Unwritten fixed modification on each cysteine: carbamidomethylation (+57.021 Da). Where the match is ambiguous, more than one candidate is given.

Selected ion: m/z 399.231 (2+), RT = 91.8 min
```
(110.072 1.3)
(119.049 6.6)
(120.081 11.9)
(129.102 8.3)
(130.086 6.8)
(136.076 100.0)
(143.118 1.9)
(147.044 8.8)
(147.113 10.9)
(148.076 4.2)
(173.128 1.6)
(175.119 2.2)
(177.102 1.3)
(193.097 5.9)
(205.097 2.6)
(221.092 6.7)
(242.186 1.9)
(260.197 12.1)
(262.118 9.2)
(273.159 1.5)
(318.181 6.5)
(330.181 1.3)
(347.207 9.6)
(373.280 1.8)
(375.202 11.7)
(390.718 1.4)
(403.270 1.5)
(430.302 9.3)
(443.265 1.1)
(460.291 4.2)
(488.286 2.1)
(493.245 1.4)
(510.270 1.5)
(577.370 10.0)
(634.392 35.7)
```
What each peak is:
147.113 y1
260.197 y2
430.302 y4
634.392 y6
129.102 y1-H2O
130.086 y1-NH3
242.186 y2-H2O
390.718 precursor-NH3 2+
177.102 internal-FG-CO
205.097 internal-FG
318.181 internal-FGL
375.202 internal-FGLG
120.081 imm. F
136.076 imm. Y
Putative peptide: YFGLGLK
ID confidence: possible, 55%
Other candidates: YGFLGLK [possible, 40%]

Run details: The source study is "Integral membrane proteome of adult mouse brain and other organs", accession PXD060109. This sample is of Mus musculus origin. Experimental condition: genotype: wild type; material: forebrain; extract: integral membrane fraction (carbonate-extracted); time: adult. Enzyme used for proteolysis: trypsin.